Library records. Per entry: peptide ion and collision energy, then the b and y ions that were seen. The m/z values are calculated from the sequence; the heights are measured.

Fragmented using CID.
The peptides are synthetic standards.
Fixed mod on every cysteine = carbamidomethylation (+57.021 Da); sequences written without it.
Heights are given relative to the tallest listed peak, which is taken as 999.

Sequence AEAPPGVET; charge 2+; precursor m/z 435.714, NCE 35
201.087|569(b2) 249.108|340(y2) 272.124|639(b3) 348.177|100(y3)
369.177|330(b4) 405.198|190(y4) 466.230|120(b5) 502.251|420(y5)
523.251|90(b6) 599.304|999(y6) 622.320|939(b7) 670.341|160(y7)
751.362|649(b8)

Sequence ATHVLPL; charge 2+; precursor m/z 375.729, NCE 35
205.113|400(b4++) 229.155|999(y2) 310.151|589(b3) 342.239|30(y3)
409.219|100(b4) 522.303|949(b5) 619.356|50(b6)

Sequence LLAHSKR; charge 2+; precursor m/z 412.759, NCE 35
175.119|160(y1) 227.175|260(b2) 264.156|140(y4++) 298.213|60(b3)
299.675|999(y5++) 303.214|50(y2) 356.217|480(y6++) 390.246|280(y3)
435.271|80(b4) 522.303|60(b5) 527.305|360(y4) 598.342|889(y5)
650.398|130(b6) 711.426|30(y6)

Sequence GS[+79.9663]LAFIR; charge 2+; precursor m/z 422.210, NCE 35
175.119|200(y1) 225.027|80(b2) 288.203|450(y2) 310.200|70(y5++)
338.111|130(b3) 393.699|260(y6++) 409.148|659(b4) 435.271|999(y3)
506.309|559(y4) 556.217|160(b5) 619.393|210(y5) 669.301|60(b6)

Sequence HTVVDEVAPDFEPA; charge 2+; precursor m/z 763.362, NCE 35
316.150|30(y3) 437.251|20(b4) 532.256|10(b10++) 552.278|10(b5)
578.246|10(y5) 605.791|20(b11++) 670.312|110(b12++) 675.298|829(y6)
681.320|40(b6) 718.838|70(b13++) 746.336|420(y7) 780.389|350(b7)
845.404|20(y8) 851.426|999(b8) 948.479|20(b9) 974.447|10(y9)
1063.505|40(b10) 1089.474|20(y10) 1210.574|170(b11) 1339.616|929(b12)

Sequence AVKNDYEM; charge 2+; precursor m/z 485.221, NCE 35
150.058|260(y1) 171.113|110(b2) 279.101|80(y2) 299.208|10(b3)
346.174|20(b6++) 410.695|809(b7++) 413.251|20(b4) 442.164|60(y3)
449.702|40(y7++) 528.278|70(b5) 671.234|70(y5) 691.341|320(b6)
799.329|579(y6) 820.384|999(b7)

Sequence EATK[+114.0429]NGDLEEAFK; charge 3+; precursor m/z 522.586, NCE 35
147.113|10(y1) 183.113|30(y3++) 201.087|20(b2) 294.181|130(y2)
312.155|110(y5++) 358.172|10(b6++) 365.218|120(y3) 368.697|420(y6++)
415.686|40(b7++) 426.211|90(y7++) 454.722|470(y8++) 472.228|70(b8++)
494.261|460(y4) 511.743|460(y9++) 536.749|20(b9++) 544.273|20(b4)
601.270|20(b10++) 623.304|999(y5) 632.812|100(y10++) 636.789|40(b11++)
658.315|20(b5) 683.336|350(y11++) 710.323|20(b12++) 715.337|10(b6)
718.854|50(y12++) 736.388|410(y6) 830.364|10(b7) 851.415|110(y7)
908.436|110(y8)

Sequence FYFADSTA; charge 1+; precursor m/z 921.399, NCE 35
311.139|50(b2) 458.207|110(b3) 464.199|110(y5) 529.245|120(b4)
611.267|370(y6) 644.271|559(b5) 731.304|559(b6) 774.330|50(y7)
832.351|999(b7)

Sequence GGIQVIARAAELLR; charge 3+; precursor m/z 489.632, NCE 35
175.119|30(y1) 228.134|100(b3) 288.203|90(y2) 301.187|10(y5++)
356.193|80(b4) 398.245|330(b8++) 401.287|140(y3) 414.756|150(y7++)
433.764|380(b9++) 450.275|390(y8++) 455.261|230(b5) 469.283|310(b10++)
506.817|959(y9++) 530.330|460(y4) 533.804|140(b11++) 556.351|999(y10++)
568.345|809(b6) 590.346|100(b12++) 601.367|240(y5) 620.380|759(y11++)
639.382|50(b7) 646.888|80(b13++) 672.404|220(y6) 676.922|60(y12++)
866.521|20(b9) 937.558|20(b10)

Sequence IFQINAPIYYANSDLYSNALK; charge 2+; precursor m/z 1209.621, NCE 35
389.218|182(b3) 502.302|182(b4) 532.309|227(y5) 616.345|227(b5)
687.382|999(b6) 695.372|227(y6) 784.435|91(b7) 808.456|91(y7)
866.433|91(y15++) 897.519|318(b8) 901.952|45(y16++) 923.483|136(y8)
1010.515|227(y9) 1060.583|500(b9) 1079.544|500(y19++) 1124.558|318(y10)
1153.079|91(y20++) 1195.595|500(y11) 1223.646|182(b10) 1294.683|318(b11)
1358.659|409(y12) 1408.726|182(b12) 1521.722|363(y13) 1610.785|91(b14)
1723.869|182(b15) 1731.859|818(y15) 1802.896|182(y16) 1886.932|136(b16)
1916.939|91(y17)

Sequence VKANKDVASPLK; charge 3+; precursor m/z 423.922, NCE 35
147.113|30(y1) 222.644|20(y4++) 228.171|160(b2) 258.163|30(y5++)
260.197|10(y2) 271.176|320(b5++) 299.208|30(b3) 307.697|110(y6++)
328.690|250(b6++) 357.250|200(y3) 365.211|70(y7++) 378.224|919(b7++)
413.743|440(b8++) 429.258|20(y8++) 444.282|440(y4) 457.259|110(b9++)
486.280|40(y9++) 505.785|20(b10++) 515.319|999(y5) 521.798|500(y10++)
541.346|110(b5) 562.327|80(b11++) 585.846|200(y11++) 614.387|140(y6)
656.373|180(b6) 729.414|200(y7) 755.441|40(b7) 826.478|10(b8)